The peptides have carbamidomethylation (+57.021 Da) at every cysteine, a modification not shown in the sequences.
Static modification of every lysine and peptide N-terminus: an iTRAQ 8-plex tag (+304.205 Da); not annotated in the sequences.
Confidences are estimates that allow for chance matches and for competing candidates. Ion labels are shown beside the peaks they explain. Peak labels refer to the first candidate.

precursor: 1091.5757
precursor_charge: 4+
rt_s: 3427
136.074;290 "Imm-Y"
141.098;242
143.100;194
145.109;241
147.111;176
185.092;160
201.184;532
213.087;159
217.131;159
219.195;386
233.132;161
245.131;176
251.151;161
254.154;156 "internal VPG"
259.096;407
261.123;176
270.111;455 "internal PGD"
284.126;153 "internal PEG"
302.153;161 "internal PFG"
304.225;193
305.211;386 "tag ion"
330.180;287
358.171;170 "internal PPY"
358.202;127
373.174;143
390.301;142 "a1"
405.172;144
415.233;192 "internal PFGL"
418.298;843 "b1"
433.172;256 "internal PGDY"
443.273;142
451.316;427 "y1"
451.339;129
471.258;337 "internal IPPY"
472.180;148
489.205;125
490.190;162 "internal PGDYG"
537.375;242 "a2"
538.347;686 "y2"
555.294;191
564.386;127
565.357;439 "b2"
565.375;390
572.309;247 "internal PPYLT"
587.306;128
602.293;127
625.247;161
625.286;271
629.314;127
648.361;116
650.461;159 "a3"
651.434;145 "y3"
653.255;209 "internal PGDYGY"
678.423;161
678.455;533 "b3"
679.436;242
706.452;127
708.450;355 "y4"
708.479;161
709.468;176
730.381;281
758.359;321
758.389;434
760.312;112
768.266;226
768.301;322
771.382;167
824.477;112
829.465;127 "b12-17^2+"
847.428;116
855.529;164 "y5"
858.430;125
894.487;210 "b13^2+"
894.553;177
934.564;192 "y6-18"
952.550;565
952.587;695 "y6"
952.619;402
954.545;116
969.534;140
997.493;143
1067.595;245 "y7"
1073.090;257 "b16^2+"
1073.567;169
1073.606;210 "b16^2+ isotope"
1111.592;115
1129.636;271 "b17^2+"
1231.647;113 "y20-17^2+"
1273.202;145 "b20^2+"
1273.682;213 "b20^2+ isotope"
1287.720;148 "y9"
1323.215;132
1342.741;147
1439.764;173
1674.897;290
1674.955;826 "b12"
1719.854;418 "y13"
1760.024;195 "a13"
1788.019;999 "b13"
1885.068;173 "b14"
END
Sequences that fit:
- IFLPEGLLDRSEIPPYLTGEVPGDYGYDPFGLSK, probability 99%
Modified residues: only the fixed ones | Theoretical neutral mass: 4362.2925 Da | Precursor mass error: -4.3 ppm | Intensity explained: 51% | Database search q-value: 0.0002 | Measured neutral mass: 4362.274 Da | Order taken from the database: P4-E12, P15-Y16, T18-E20, P22-Y25, G26-Y27

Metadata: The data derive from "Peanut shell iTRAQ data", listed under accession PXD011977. Sample origin: Arachis hypogaea. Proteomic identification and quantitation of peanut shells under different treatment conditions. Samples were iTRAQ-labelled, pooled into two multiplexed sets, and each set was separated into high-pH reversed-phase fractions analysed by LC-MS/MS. Experimental condition: run type: fraction series; material: shell; extract: high-pH reversed-phase peptide fraction; itraq channels: mixed treatment conditions. Proteins were subjected to digestion with trypsin. These spectra were measured on TripleTOF 5600.